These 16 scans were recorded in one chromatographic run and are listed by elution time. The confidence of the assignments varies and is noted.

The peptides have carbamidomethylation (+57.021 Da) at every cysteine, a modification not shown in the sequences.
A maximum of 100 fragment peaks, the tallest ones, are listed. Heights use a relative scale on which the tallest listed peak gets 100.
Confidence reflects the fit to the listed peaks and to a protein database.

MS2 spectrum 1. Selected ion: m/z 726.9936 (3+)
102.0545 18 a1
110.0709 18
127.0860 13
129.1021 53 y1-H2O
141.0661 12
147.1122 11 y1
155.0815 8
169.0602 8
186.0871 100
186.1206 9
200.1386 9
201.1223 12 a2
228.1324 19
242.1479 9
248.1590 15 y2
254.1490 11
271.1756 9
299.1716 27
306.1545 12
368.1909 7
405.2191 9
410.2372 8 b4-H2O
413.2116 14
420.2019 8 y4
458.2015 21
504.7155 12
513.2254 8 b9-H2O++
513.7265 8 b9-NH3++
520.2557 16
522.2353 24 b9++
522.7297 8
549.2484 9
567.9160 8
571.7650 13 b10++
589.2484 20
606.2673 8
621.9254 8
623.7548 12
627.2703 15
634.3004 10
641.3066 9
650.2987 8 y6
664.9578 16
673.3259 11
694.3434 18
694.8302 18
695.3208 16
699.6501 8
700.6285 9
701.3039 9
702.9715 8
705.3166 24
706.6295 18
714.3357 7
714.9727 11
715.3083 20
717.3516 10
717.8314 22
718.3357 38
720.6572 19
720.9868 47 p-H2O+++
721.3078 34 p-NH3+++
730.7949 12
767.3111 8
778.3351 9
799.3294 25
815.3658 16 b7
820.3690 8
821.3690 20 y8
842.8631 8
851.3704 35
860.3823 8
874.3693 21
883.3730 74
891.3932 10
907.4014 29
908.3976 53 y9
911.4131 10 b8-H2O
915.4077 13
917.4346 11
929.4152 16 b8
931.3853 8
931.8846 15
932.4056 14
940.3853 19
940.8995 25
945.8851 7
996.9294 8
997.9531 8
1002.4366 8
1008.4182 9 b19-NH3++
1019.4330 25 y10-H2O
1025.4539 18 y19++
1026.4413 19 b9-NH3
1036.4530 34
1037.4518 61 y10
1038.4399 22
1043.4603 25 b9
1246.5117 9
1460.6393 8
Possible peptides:
#1 EVKAEEENNVESGNETGN(deam)TK (confidence 95%)
PTMs: deamidation on N18; Share of listed intensity explained: 31%; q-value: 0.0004

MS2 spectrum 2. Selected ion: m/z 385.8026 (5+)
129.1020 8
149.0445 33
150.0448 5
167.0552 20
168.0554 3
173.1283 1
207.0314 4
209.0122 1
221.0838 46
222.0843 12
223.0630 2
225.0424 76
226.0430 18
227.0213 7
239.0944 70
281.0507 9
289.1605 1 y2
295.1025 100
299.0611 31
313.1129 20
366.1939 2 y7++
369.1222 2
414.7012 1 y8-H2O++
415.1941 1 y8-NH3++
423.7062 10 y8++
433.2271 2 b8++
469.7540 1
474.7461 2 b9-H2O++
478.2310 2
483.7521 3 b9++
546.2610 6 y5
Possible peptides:
#1 LKDVHTGNTLN(deam)GKGAENR (confidence 80%)
#2 anything else (confidence 20%)

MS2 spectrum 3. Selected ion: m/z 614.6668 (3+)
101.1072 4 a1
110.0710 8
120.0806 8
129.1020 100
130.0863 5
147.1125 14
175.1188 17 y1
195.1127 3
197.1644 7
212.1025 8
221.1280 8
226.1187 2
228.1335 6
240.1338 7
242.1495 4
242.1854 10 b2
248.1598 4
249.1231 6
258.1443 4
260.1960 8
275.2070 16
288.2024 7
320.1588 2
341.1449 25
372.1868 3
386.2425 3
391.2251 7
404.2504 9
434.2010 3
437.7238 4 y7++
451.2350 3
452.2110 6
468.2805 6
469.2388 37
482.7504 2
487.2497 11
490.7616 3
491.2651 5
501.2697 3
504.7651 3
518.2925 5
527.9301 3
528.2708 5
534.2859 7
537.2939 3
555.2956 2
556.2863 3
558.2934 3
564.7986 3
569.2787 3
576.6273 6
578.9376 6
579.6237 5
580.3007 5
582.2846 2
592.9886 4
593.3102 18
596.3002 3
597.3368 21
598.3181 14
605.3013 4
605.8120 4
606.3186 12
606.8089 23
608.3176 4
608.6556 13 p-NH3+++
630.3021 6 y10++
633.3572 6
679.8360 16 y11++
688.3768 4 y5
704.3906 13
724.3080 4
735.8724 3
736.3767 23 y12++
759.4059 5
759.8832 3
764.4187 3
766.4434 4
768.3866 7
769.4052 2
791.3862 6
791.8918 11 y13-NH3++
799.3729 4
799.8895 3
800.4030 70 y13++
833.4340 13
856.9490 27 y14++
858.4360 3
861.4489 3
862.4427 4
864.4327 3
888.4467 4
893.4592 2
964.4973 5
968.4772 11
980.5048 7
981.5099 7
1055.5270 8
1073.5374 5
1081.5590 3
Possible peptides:
#1 KIQIVQQEGEREVER picked at isotope +1 (confidence 99%)
PTMs: none; Share of listed intensity explained: 24%; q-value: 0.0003

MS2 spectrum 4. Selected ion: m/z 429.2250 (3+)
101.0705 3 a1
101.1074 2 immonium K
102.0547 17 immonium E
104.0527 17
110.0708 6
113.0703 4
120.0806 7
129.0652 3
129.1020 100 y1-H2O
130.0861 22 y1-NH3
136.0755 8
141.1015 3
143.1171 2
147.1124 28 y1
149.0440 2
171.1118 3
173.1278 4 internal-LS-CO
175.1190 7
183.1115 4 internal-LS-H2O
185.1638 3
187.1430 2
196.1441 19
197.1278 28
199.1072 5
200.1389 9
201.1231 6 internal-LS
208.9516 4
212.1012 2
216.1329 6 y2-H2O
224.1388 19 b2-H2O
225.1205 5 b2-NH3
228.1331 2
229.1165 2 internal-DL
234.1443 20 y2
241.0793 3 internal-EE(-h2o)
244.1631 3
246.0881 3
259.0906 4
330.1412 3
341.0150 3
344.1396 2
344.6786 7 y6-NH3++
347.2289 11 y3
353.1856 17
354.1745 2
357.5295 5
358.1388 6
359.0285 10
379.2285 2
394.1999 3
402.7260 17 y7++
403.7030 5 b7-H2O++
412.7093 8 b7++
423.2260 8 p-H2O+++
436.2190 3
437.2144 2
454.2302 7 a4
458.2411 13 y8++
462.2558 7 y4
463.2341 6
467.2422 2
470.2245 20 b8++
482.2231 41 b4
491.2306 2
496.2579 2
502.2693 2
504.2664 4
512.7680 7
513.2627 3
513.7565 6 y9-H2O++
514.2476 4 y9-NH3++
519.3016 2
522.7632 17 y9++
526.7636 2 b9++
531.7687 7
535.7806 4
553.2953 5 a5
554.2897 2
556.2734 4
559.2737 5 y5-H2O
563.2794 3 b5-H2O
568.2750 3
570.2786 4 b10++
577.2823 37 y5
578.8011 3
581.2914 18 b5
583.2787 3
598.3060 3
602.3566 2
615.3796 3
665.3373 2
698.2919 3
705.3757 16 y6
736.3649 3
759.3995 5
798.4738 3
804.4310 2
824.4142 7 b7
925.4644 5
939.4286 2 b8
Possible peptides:
#1 QLEE(-h2o)VKDDLSK (confidence 60%)
#2 QLE(-h2o)EVKDDLSK (confidence 30%)
The fragments leave the site open.

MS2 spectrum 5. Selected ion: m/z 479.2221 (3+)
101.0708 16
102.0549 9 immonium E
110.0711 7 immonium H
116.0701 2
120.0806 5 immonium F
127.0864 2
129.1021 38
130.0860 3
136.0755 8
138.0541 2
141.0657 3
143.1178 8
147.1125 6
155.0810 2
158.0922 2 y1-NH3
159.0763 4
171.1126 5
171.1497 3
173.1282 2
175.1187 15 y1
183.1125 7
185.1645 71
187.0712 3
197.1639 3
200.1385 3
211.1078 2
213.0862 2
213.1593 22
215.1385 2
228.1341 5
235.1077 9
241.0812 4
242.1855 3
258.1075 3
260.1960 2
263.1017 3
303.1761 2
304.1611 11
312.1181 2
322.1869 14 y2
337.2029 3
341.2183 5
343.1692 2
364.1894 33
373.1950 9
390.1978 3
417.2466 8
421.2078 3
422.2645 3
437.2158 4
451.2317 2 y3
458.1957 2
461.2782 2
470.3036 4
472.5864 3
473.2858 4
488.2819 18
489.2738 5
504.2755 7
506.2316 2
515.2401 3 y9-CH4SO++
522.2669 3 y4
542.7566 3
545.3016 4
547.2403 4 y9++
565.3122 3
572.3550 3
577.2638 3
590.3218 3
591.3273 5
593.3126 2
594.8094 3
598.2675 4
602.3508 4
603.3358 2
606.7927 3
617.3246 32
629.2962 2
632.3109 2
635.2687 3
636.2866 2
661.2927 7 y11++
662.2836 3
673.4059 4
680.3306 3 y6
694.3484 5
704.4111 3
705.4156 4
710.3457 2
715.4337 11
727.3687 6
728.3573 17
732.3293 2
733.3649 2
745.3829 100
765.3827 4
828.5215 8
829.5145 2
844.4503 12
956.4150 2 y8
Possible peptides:
#1 IPMHEM(ox)SAAEFR picked at isotope +1 (confidence 90%)
PTMs: oxidation on M6; Share of listed intensity explained: 11%; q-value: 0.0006

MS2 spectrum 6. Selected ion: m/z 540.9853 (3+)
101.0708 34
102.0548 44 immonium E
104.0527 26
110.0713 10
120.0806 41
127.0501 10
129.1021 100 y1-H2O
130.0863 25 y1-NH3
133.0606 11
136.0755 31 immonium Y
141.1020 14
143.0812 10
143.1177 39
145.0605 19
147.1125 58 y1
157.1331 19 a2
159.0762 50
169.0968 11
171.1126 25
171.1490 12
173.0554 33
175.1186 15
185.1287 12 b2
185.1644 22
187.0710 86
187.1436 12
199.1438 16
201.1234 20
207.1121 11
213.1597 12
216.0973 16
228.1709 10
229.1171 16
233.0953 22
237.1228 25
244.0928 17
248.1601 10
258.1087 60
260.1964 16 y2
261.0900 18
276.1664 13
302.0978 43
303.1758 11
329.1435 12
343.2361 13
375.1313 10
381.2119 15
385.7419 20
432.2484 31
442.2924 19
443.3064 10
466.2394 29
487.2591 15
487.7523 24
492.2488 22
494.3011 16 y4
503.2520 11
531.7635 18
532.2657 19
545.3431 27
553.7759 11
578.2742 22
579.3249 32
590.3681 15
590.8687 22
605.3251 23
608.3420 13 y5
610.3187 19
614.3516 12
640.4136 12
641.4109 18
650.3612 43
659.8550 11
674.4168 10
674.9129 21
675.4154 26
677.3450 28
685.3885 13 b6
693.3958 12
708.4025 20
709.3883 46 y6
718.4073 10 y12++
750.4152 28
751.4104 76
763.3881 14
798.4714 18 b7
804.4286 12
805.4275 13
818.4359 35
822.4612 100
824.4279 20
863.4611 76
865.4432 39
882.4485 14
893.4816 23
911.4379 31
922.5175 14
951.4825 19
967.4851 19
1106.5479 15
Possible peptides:
#1 LAKKDELLTNYAIK picked at isotope +1 (confidence 98%)
PTMs: none; Share of listed intensity explained: 17%; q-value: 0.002

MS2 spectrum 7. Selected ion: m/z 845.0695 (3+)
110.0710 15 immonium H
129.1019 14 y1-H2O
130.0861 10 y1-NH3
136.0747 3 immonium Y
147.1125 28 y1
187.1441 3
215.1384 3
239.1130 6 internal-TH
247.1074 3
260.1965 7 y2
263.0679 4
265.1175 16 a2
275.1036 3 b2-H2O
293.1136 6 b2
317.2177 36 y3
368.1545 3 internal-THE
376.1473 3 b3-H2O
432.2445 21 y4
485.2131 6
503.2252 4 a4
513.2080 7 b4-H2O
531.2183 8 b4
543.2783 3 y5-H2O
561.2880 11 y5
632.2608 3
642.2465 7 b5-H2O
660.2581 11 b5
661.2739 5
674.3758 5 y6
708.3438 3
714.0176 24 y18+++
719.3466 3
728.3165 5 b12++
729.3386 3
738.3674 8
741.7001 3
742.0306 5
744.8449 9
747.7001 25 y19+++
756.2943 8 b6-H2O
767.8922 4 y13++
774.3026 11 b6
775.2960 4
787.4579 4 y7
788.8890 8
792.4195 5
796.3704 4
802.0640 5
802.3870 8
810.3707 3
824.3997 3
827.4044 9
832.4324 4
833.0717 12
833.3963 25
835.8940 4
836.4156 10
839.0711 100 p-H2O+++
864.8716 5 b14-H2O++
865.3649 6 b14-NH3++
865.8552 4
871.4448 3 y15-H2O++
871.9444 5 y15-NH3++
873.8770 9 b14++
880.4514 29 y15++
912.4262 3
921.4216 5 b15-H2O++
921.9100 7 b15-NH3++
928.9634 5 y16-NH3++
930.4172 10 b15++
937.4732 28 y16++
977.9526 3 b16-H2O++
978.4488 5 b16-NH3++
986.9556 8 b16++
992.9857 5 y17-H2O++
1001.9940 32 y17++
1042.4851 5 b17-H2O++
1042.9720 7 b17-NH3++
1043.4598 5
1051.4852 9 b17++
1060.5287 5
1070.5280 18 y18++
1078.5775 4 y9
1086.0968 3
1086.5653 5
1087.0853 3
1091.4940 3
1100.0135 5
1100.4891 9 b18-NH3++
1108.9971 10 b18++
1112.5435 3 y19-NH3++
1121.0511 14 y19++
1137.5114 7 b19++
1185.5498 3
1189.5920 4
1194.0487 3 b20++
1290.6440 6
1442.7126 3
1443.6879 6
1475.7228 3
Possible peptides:
#1 EYTHENPQANRDYQLIEN(deam)GIK (confidence 99%)
PTMs: deamidation on N18; Share of listed intensity explained: 75%; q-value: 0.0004

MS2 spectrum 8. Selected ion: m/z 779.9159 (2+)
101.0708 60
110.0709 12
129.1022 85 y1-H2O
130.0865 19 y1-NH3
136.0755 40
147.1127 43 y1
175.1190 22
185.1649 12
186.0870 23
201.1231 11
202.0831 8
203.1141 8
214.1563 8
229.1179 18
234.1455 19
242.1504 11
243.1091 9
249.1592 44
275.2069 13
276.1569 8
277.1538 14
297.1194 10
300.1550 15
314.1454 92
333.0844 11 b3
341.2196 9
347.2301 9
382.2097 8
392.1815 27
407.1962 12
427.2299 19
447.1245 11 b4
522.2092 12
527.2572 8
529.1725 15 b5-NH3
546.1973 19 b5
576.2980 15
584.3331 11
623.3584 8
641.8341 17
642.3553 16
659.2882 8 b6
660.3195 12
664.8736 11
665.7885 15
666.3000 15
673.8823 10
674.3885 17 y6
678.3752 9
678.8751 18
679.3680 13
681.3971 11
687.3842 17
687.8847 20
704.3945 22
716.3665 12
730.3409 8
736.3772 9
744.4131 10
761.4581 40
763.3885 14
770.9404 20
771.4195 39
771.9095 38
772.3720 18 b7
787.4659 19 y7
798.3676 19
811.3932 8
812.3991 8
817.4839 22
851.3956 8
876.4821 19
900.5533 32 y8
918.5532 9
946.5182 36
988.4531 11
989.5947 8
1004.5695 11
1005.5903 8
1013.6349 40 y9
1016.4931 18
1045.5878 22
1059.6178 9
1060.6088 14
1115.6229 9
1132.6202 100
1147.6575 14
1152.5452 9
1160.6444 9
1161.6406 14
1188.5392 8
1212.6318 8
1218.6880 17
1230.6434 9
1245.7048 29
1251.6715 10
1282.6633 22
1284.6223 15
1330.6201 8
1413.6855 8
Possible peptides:
#1 CGDNVIIINADKVK (confidence 90%)
PTMs: only the fixed ones; Share of listed intensity explained: 18%; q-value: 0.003
Probable second peptide in the scan: YIDYKDPEFLKK/2 at m/z 779.91, with y2 275.2069, b2 277.1538, b3 392.1815, y6 761.4581, b6 798.3676, y7 876.4821, y10 1282.6633, b10 1284.6223

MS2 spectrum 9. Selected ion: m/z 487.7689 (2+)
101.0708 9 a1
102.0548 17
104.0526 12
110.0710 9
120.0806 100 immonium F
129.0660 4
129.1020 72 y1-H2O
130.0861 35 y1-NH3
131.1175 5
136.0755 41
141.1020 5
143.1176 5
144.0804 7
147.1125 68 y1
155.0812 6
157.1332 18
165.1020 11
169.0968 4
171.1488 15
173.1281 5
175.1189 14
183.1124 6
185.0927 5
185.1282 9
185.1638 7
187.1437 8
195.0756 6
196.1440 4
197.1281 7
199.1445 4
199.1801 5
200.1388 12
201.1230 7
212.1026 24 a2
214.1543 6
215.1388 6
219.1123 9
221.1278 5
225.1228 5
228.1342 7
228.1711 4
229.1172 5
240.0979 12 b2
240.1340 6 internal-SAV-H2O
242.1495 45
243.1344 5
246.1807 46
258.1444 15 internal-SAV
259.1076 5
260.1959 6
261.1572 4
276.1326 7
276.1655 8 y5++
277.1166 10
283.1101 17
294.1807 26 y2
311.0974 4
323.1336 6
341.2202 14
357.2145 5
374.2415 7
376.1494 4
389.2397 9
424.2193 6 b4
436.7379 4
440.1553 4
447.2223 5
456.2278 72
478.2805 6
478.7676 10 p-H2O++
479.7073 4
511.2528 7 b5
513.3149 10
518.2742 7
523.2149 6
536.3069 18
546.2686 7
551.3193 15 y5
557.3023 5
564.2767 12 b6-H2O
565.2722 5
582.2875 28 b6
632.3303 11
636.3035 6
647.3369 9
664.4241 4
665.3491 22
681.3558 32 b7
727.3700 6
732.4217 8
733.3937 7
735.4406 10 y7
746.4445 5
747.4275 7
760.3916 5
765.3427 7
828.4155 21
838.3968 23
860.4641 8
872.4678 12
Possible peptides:
#1 QE(-h2o)ALSAVFK (confidence 90%)
PTMs: dehydration on E2; Share of listed intensity explained: 38%; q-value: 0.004

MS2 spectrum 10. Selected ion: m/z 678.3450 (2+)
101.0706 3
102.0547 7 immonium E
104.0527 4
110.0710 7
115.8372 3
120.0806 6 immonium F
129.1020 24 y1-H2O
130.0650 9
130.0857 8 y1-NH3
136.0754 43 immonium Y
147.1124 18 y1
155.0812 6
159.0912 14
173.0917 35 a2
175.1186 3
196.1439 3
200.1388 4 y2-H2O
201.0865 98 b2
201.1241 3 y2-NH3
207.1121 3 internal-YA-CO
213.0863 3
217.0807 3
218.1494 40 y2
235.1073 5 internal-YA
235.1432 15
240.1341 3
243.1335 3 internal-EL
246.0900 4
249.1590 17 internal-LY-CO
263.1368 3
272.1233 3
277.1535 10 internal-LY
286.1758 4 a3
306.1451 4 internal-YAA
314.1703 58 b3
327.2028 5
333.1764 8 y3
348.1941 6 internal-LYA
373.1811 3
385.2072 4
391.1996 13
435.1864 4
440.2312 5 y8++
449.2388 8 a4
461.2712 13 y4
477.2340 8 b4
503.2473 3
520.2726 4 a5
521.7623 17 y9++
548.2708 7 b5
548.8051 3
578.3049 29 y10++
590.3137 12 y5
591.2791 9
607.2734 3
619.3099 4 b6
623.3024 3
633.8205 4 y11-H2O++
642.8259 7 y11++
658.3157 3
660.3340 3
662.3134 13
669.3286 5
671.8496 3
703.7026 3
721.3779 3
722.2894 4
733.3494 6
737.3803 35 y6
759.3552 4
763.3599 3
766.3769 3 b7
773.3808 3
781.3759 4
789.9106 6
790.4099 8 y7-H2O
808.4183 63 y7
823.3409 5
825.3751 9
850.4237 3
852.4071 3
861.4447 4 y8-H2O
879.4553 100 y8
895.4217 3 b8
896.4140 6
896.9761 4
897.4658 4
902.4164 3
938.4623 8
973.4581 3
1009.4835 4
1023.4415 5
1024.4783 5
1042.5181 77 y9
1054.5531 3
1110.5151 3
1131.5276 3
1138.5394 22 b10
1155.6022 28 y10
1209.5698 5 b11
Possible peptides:
#1 AELYAAFEKDAK (confidence 99%)
PTMs: none; Share of listed intensity explained: 76%; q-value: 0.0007

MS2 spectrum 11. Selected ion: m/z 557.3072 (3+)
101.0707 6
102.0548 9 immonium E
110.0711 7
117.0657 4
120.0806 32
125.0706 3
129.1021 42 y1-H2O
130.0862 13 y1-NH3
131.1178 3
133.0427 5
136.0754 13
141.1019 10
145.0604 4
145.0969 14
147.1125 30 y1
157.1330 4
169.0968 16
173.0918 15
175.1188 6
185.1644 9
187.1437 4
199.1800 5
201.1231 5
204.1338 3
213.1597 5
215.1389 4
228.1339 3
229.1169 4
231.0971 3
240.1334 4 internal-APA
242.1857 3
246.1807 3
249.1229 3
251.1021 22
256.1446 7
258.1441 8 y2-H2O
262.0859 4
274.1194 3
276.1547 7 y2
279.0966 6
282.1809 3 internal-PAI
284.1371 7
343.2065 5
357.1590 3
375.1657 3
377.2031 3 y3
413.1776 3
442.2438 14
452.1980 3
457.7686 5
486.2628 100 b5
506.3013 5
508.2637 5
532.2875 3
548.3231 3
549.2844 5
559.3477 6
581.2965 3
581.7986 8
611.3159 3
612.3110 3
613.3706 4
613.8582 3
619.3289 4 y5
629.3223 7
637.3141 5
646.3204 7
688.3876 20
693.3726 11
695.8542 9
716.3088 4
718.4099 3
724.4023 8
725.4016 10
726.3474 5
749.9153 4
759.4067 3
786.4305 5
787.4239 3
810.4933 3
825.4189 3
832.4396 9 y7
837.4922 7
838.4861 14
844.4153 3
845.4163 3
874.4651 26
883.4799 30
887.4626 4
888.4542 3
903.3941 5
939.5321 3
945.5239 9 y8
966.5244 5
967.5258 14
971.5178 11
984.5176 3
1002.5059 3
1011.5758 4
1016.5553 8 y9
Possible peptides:
#1 KANATAPAINVLETEK (confidence 99%)
PTMs: none; Share of listed intensity explained: 30%; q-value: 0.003

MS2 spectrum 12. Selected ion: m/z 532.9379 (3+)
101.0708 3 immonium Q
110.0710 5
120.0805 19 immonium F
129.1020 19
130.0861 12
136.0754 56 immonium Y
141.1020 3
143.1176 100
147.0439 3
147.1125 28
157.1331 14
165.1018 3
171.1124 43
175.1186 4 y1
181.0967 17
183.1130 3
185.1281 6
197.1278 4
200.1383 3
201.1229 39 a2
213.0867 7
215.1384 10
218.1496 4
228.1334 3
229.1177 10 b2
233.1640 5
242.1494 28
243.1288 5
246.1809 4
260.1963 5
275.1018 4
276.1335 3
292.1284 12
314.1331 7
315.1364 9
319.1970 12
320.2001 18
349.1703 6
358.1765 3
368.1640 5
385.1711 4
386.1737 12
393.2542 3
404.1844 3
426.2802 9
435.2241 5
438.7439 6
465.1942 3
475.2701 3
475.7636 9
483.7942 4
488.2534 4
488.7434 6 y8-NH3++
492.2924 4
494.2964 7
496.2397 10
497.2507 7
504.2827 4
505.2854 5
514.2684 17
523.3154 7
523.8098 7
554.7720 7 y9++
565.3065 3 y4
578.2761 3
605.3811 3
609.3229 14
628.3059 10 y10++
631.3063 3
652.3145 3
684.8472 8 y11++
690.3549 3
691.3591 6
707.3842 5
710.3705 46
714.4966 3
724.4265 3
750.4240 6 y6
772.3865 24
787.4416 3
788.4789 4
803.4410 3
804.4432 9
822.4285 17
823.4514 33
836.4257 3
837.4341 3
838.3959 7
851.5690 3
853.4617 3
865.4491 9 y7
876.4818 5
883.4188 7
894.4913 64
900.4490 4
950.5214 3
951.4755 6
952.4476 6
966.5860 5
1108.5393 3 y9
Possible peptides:
#1 DILFDQN(deam)GKYNLR (confidence 85%)
#2 anything else (confidence 15%)
PTMs: deamidation on N7; Share of listed intensity explained: 18%; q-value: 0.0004

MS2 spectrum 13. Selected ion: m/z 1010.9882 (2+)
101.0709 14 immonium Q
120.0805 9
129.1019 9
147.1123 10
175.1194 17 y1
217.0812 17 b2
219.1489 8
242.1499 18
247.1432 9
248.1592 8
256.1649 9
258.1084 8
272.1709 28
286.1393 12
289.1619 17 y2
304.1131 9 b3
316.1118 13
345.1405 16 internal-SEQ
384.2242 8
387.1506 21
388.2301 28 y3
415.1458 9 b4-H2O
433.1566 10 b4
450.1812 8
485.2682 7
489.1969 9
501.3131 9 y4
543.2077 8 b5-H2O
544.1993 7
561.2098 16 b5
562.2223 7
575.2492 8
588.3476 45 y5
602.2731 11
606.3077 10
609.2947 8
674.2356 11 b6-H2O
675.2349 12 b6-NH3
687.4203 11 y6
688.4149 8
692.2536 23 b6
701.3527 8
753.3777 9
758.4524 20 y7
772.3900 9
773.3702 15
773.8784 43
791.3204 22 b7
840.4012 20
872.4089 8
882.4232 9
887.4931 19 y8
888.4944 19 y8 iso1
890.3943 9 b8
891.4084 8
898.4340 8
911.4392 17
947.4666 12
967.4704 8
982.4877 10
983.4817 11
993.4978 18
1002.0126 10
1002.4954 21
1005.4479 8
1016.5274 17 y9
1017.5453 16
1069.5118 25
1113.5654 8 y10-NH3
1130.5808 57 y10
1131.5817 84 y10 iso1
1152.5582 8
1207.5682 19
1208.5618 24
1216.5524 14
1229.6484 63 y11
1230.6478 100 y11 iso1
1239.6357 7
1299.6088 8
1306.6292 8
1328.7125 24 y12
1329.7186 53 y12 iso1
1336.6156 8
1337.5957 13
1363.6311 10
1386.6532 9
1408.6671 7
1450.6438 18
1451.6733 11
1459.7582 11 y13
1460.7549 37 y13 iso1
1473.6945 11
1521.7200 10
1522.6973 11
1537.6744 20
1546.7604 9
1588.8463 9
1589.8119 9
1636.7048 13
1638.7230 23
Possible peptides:
#1 TDSEQMVVNEEAVSIVNR picked at isotope +1 (confidence 99%)
PTMs: none; Share of listed intensity explained: 50%; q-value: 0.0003

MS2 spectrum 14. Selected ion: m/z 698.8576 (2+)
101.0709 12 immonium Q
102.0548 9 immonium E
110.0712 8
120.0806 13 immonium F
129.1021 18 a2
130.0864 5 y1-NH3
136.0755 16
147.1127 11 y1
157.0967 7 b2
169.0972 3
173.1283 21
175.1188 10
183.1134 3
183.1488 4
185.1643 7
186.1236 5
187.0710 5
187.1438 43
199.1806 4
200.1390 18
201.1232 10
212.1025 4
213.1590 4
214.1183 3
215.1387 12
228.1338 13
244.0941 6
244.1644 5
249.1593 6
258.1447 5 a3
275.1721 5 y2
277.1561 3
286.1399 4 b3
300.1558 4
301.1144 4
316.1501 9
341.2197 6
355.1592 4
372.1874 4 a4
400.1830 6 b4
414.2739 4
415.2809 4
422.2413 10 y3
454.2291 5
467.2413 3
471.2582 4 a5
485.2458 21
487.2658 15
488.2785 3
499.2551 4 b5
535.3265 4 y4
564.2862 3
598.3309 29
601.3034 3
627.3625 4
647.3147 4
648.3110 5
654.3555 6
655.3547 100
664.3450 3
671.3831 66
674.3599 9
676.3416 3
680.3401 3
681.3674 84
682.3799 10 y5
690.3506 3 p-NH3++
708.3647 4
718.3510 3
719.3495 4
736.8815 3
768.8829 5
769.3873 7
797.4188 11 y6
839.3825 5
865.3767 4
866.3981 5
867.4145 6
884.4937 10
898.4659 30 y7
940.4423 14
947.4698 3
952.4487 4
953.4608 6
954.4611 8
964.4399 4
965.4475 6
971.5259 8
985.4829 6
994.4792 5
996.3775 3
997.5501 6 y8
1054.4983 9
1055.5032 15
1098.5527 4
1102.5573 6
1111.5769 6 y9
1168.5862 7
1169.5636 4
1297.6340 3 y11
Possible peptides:
#1 VGENVTN(deam)FIFQK (confidence 99%)
PTMs: deamidation on N7; Share of listed intensity explained: 19%; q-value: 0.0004

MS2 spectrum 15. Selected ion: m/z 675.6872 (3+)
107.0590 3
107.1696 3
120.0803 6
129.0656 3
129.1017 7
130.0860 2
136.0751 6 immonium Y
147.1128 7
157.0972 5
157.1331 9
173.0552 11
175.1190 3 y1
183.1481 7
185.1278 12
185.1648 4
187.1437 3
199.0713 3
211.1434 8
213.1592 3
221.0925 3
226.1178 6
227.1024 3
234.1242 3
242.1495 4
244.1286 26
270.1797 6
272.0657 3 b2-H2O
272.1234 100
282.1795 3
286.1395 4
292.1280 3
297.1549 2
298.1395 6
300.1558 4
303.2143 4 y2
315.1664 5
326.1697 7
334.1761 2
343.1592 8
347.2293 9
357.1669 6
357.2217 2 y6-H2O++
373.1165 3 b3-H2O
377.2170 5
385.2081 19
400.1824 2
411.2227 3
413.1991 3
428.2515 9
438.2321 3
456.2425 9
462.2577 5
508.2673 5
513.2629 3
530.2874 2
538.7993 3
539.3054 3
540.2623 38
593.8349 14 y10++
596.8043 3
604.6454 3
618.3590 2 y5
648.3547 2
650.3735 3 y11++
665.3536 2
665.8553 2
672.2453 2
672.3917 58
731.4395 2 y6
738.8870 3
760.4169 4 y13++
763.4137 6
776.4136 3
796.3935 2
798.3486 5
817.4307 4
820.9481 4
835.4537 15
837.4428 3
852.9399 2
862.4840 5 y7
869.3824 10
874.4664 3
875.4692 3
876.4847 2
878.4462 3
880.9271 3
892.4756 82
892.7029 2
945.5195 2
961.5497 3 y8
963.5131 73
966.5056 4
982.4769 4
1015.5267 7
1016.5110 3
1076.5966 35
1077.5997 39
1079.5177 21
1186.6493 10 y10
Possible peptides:
#1 ECTIGYLPQVMILSDKR picked at isotope +2 (confidence 75%)
#2 anything else (confidence 25%)

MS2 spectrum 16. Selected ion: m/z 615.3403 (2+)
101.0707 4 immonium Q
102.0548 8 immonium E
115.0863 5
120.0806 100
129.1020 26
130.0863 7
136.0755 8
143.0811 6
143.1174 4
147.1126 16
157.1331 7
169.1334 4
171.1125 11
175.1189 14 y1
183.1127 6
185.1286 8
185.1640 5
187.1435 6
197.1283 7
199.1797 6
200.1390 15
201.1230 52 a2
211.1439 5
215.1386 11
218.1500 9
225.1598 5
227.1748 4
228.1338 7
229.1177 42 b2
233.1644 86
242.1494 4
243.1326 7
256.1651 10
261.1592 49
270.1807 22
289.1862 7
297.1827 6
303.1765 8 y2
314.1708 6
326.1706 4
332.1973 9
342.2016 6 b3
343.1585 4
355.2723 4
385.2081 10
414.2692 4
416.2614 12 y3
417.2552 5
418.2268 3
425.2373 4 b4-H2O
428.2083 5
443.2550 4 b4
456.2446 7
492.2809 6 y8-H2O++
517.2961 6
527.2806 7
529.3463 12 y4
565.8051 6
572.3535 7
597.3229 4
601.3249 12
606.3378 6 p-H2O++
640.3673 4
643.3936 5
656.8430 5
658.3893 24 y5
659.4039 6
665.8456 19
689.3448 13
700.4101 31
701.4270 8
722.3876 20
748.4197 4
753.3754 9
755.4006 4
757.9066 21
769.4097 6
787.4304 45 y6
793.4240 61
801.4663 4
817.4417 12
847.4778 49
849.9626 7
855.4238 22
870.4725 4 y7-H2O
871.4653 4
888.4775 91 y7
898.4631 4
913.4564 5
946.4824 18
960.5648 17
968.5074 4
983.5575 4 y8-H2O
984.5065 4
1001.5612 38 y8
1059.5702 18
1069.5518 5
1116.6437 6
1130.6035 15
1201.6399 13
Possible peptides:
#1 N(deam)LLTEEILQR (confidence 95%)
PTMs: deamidation on N1; Share of listed intensity explained: 28%; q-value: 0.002

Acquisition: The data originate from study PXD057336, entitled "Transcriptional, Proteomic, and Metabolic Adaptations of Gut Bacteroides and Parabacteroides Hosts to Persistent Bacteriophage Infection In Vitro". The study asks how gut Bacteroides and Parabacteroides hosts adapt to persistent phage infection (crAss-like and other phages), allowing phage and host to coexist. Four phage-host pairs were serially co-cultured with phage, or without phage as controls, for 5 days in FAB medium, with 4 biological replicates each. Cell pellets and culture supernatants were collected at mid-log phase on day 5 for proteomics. Proteins were cut into peptides with trypsin. Acquired on Orbitrap Exploris 480 with HCD.